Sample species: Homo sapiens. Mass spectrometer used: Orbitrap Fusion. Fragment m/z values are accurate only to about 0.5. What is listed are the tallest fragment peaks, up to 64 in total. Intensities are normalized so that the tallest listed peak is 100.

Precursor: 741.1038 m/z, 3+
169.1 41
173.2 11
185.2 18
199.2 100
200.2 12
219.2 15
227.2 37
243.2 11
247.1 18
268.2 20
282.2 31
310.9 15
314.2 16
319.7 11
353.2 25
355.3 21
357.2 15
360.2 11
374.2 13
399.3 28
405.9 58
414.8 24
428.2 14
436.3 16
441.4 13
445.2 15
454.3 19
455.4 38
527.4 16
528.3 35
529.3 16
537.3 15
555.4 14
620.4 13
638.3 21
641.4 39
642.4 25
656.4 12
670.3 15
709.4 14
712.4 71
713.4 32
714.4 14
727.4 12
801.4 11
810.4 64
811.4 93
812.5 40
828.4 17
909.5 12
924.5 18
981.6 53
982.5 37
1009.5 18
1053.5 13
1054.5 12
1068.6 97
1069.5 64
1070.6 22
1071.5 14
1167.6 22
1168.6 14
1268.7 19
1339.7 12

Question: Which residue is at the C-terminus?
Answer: Lysine, i.e. K.

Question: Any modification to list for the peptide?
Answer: Yes, report a heavy SILAC label on K22.

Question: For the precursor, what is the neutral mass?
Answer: 2220.290 Da [(m/z − 1.00728) × 3].

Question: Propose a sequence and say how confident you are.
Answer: {"IIPAIATTTATVSGLVALEMIK(+8.01)": "99%"}

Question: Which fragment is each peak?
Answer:
| m/z | ion |
|---|---|
| 268.2 | y2+ |
| 399.3 | y3+ |
| 528.3 | y4+ |
| 641.4 | y5+ |
| 712.4 | y6+ |
| 811.4 | y7+ |
| 924.5 | y8+ |
| 981.6 | y9+ |
| 1068.6 | y10+ |
| 1167.6 | y11+ |
| 1268.7 | y12+ |
| 1339.7 | y13+ |
| 670.3 | y13++ |
| 227.2 | b2+ |
| 199.2 | a2+ |
| 529.3 | y4+ isotope |
| 713.4 | y6+ isotope |
| 812.5 | y7+ isotope |
| 982.5 | y9+ isotope |
| 1069.5 | y10+ isotope |
| 1168.6 | y11+ isotope |

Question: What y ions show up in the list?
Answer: y2, y3, y4, y5, y6, y7, y8, y9, y10, y11, y12 and y13.